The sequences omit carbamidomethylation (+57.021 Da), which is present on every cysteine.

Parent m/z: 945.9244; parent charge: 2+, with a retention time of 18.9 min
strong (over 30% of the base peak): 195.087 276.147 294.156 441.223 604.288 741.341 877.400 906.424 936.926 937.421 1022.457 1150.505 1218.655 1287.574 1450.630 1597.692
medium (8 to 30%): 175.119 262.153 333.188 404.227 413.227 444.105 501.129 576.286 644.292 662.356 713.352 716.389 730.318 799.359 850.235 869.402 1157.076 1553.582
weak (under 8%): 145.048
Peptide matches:
#1 HGVFYHQGQCCIAASR, firm, 99%
Chemical formula: C80H119N27O23S2
Share of listed intensity explained: 79%
Cleavages seen: 11 of 15
Protein match: Aldehyde dehydrogenase 1A1 (ALDH1A1, P00352)
Measured neutral mass: 1889.834 Da
Order taken from the database: G8-I12
Annotated peaks: 175.119 -> y1, 195.087 -> b2, 262.153 -> y2, 276.147 -> b3-H2O, 294.156 -> b3, 333.188 -> y3, 404.227 -> y4, 413.227 -> a4, 441.223 -> b4, 604.288 -> b5, 644.292 -> y11(2+), 713.352 -> a6, 741.341 -> b6, 799.359 -> y13(2+), 869.402 -> b7, 877.400 -> y15(2+), 936.926 -> precursor-H2O(2+), 937.421 -> precursor-NH3(2+), 1022.457 -> y9, 1150.505 -> y10, 1287.574 -> y11, 1450.630 -> y12, 1597.692 -> y13

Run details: The sample is from Homo sapiens. Sample details: run type: fraction series; strain: Hep3B; material: cells; health: hepatocellular carcinoma; method: Q Exactive, data-dependent LC-MS/MS; fraction: fraction 9. Tandem mass spectra were obtained by HCD.